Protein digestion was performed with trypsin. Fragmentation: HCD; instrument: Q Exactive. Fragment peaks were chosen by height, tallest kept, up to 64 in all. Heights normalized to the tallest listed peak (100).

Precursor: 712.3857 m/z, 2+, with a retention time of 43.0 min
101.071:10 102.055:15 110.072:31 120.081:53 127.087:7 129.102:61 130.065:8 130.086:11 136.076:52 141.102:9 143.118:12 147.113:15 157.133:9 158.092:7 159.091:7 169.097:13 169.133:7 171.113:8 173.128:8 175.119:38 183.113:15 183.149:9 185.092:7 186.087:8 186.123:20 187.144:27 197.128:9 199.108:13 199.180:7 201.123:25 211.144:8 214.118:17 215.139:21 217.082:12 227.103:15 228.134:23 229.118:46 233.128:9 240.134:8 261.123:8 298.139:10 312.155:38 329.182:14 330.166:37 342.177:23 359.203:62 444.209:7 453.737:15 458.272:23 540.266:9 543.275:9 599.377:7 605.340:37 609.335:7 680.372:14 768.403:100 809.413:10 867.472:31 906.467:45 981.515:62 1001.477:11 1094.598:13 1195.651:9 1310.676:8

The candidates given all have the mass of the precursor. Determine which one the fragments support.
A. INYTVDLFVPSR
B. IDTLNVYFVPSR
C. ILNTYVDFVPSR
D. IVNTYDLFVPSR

Answer B: IDTLNVYFVPSR.

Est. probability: 99%
Annotation: 768.403 y6 | 359.203 y3 | 981.515 y8 | 120.081 imm F | 136.076 imm Y | 229.118 b2 | 175.119 y1 | 312.155 b3-H2O | 330.166 b3 | 605.340 y5 | 867.472 y7 | 187.144 int(TL-CO) | 201.123 a2 | 228.134 int(LN) | 458.272 y4 | 342.177 y3-NH3 | 215.139 int(TL) | 186.123 int(NV-CO) | 214.118 int(NV) | 329.182 int(TLN) | 1094.598 y9 | 217.082 int(DT) | 197.128 int(VP) | 1195.651 y10 | 540.266 b5-NH3 | 1310.676 y11 | 444.209 int(DTLN) | 169.133 int(VP-CO) | 158.092 y1-NH3 | 185.092 int(PS)